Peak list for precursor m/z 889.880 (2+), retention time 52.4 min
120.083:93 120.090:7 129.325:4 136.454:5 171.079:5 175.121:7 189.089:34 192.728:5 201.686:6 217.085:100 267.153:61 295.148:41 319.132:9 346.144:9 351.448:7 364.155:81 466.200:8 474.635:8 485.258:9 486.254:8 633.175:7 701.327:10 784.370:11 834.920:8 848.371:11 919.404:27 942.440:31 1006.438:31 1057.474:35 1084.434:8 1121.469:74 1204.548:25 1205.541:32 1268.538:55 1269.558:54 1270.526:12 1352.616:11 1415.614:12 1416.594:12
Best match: SEFFFDSAM[Oxidation]ESYFR (99%)
Mods: oxidation on M9 | Elemental formula: C82H107N17O26S | Matched intensity: 78% | Cleavages seen: 10 of 13 | Source protein: Phospholipid transfer protein (PLTP, P55058) | Location: 269-282 | Protein's organism: Homo sapiens
Interpreted peaks: y1 (175.121); y3 (485.258); y5 (701.327); y6 (848.371); y7 (919.404); y8 (1006.438); y9 (1121.469); y10 (1268.538); y11 (1415.614); b2 (217.085); b3 (364.155); y6-64 (784.370); y8-64 (942.440); y9-64 (1057.474); y10-64 (1204.548); b3-18 (346.144); a2 (189.089); internal FF-28 (267.153); internal FF (295.148); imm F (120.083)

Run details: Biological source: Homo sapiens. Fragmentation by HCD.